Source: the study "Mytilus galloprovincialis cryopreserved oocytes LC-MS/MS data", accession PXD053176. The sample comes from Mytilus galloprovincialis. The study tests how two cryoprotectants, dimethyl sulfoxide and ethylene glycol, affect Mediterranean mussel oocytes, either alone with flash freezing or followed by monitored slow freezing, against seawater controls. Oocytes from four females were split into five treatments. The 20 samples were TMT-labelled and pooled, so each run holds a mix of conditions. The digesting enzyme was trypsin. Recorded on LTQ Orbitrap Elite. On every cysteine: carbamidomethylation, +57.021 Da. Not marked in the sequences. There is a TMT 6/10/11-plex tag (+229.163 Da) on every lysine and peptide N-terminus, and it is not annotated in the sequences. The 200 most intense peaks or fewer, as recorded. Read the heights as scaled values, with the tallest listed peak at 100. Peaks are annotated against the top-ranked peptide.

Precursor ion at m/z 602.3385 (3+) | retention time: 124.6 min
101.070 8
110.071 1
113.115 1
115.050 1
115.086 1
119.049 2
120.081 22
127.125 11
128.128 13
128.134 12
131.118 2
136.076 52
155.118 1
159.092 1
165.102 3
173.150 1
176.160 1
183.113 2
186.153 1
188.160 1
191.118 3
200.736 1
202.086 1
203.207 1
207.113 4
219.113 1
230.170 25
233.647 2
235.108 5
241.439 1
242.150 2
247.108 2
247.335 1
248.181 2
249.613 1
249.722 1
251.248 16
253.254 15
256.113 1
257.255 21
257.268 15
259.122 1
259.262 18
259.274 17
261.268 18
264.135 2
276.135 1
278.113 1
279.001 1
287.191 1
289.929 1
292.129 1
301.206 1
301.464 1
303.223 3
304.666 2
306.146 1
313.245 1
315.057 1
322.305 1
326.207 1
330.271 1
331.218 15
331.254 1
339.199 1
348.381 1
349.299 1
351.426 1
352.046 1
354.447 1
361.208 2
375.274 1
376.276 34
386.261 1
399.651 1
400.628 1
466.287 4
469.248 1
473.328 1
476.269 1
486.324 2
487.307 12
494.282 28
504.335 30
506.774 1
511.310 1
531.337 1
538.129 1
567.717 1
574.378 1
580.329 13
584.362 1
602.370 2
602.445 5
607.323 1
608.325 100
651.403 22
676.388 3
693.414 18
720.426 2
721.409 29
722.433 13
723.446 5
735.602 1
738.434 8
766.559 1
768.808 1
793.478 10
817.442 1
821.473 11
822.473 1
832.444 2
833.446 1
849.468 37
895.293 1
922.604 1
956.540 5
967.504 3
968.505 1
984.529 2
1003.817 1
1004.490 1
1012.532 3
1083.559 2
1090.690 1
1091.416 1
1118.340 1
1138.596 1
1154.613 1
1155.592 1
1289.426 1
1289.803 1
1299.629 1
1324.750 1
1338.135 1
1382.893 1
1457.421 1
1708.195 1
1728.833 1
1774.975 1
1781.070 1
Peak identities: 608.325 is b3 | 136.076 is Y immonium | 849.468 is b5 | 376.276 is y1 | 504.335 is y2 | 721.409 is b4 | 494.282 is b2 | 230.170 is whole tag | 120.081 is F immonium | 651.403 is y3 | 693.414 is a4 | 331.218 is b1 | 580.329 is a3 | 128.128 is reporter | 128.134 is reporter | 487.307 is y2-17 | 127.125 is reporter | 821.473 is a5 | 793.478 is y5 | 101.070 is Q immonium | 956.540 is y6 | 235.108 is int YA | 207.113 is int YA-28 | 466.287 is a2 | 191.118 is int AF-28 | 303.223 is a1 | 1012.532 is b6 | 242.150 is int LQ | 1083.559 is b7 | 832.444 is b5-17 | 264.135 is int QY-28 | 984.529 is a6 | 486.324 is y2-18 | 306.146 is int YAA | 219.113 is int AF | 276.135 is int FQ | 476.269 is b2-18 | 1154.613 is b8 | 292.129 is int QY | 278.113 is int YN | 326.207 is y3^2 | 822.473 is a5+i | 833.446 is b5-17+i
Plausible peptides:
  TYNLQYAAFQK 99%
Mass error: +0.6 ppm
Intensity explained: 69%
Order taken from the database: none